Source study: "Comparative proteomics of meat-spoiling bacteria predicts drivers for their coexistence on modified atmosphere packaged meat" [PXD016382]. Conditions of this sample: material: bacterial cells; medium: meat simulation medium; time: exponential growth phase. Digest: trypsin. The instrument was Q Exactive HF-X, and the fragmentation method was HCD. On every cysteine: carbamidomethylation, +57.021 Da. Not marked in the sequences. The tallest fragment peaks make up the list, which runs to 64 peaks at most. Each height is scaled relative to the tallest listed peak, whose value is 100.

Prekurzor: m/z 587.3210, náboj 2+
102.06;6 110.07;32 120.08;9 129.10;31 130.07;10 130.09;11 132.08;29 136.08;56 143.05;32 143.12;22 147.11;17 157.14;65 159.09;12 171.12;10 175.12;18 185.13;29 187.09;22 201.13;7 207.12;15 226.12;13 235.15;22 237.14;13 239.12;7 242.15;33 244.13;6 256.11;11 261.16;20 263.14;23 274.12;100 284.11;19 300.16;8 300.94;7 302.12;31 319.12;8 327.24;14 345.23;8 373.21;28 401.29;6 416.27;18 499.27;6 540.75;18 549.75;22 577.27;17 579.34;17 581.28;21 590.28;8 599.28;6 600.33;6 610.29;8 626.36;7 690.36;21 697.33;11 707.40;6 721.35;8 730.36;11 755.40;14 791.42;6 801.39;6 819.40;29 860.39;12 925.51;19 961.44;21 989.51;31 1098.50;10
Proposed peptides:
* ALGIELGM[Oxidation]PEK - 99%
PTMs: oxidation on M8
Elemental formula: C51H88N12O17S
Mass error: +13.9 ppm
Intensity explained: 32%
Cleavages seen: 7 of 10
Source protein: GMP synthase [glutamine-hydrolyzing] (guaA, A0A1D2LS55)
Residues: 372-382
Protein's organism: Brochothrix thermosphacta
Measured neutral mass: 1172.627 Da
Peak assignments: 147.11 is y(1)+, 373.21 is y(3)+, 577.27 is y(5)+, 690.36 is y(6)+, 819.40 is y(7)+, 989.51 is y(9)+, 185.13 is b(2)+, 242.15 is b(3)+, 129.10 is y(1)-H2O+, 130.09 is y(1)-NH3+, 626.36 is y(6)-CH4SO+, 755.40 is y(7)-CH4SO+, 801.39 is y(7)-H2O+, 925.51 is y(9)-CH4SO+, 157.14 is a(2)+, 300.16 is GIE internal, 102.06 is immonium E
Probably co-isolated: DWYVVHTYSGYENK, charge 3, m/z 587.61; its peaks: 261.16 is y(2)+, 302.12 is b(2)+, 610.29 is y(5)+, 697.33 is y(6)+, 860.39 is y(7)+, 961.44 is y(8)+, 1098.50 is y(9)+